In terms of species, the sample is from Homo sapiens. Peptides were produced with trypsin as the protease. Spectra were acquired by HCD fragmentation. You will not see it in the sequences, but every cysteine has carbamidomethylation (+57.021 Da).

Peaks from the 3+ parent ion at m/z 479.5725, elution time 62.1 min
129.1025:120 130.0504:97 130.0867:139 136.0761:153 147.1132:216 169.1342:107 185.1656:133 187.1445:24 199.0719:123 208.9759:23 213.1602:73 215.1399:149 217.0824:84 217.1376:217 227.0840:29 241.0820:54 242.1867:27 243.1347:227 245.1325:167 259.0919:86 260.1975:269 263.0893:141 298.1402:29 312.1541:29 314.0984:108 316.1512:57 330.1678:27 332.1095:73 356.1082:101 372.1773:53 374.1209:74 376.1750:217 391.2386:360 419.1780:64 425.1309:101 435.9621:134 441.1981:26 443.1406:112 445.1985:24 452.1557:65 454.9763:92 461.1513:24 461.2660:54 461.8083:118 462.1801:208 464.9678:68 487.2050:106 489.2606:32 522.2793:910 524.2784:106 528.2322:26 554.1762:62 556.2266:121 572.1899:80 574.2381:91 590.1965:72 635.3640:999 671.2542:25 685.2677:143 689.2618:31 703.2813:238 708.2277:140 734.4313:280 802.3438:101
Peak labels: {"147.1132": "y1", "260.1975": "y2", "391.2386": "y3", "522.2793": "y4", "635.3640": "y5", "734.4313": "y6", "243.1347": "b2", "372.1773": "b3", "487.2050": "b4", "574.2381": "b5", "703.2813": "b6", "802.3438": "b7", "129.1025": "y1-H2O", "130.0867": "y1-NH3", "242.1867": "y2-H2O", "556.2266": "b5-H2O", "685.2677": "b6-H2O", "215.1399": "a2", "185.1656": "internal VL-CO", "199.0719": "internal SE-H2O", "213.1602": "internal VL", "217.0824": "internal SE", "217.1376": "internal LM-CO", "241.0820": "internal EE-H2O", "245.1325": "internal LM", "259.0919": "internal EE", "263.0893": "internal MM", "298.1402": "internal SEV-H2O", "314.0984": "internal EDS-H2O", "316.1512": "internal SEV", "332.1095": "internal EDS", "356.1082": "internal EED-H2O", "374.1209": "internal EED", "376.1750": "internal LMM", "461.1513": "internal EEDS", "489.2606": "internal LMMI"}
Call: IEEDSEVLMMIK (0.99)
PTMs: none
Formula: C61H105N13O22S2
Calculated monoisotopic mass: 1435.6939 Da
Mass error: +1.3 ppm
Matched intensity: 75%
Protein match: Protein CutA (CUTA, O60888)
Location: 113-124
Precursor neutral mass: 1435.696 Da
Order taken from the database: I1-E2